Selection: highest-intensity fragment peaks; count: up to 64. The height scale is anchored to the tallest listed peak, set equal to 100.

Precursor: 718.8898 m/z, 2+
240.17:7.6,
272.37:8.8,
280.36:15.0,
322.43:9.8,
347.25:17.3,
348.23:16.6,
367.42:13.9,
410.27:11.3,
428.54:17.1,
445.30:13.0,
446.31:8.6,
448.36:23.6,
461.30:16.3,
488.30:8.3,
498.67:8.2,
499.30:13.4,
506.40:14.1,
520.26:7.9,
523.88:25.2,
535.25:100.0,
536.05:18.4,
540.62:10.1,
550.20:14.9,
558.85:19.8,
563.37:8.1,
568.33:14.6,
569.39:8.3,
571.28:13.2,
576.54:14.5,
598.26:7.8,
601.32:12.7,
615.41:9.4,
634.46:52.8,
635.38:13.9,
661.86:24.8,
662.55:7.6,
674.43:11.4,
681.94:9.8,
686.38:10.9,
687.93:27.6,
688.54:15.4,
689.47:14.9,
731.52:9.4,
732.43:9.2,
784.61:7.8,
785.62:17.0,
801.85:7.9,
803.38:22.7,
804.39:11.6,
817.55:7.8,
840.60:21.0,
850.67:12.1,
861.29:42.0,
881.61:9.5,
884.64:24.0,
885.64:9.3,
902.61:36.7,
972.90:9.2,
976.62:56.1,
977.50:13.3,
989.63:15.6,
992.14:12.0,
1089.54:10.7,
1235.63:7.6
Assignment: SFILDGVAVSTTAR, probability 99%
Precursor error: -1.4 ppm | Protein: Ribosomal protein L23 (SPMAP1, A0A8D1TVF5) | Position in protein: 14-27 | Species: Sus scrofa | Order taken from the database: S1-I3, G6-A8, T12-R14
Fragment annotation: 347.25 [y3] | 448.36 [y4] | 461.30 [b4] | 535.25 [y5] | 576.54 [b5] | 615.41 [b6-H2O] | 634.46 [y6] | 635.38 [y6 isotope] | 803.38 [b8] | 861.29 [y9] | 884.64 [b9-H2O] | 885.64 [b9-H2O isotope] | 902.61 [b9] | 976.62 [y10] | 977.50 [y10 isotope] | 989.63 [b10] | 1089.54 [y11]

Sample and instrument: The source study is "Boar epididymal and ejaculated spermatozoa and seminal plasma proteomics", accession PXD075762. Source organism: Sus scrofa domesticus. The sample: strain: Pietrain; material: epididymal spermatozoa; health: mature fertile; fraction: gel band 17; extract: SDS extraction, SDS-PAGE in-gel tryptic digest. The peptides come from proteins digested with trypsin. The instrument was LTQ Orbitrap Velos, and the fragmentation method was CID. Fragment m/z values are accurate only to about 0.5.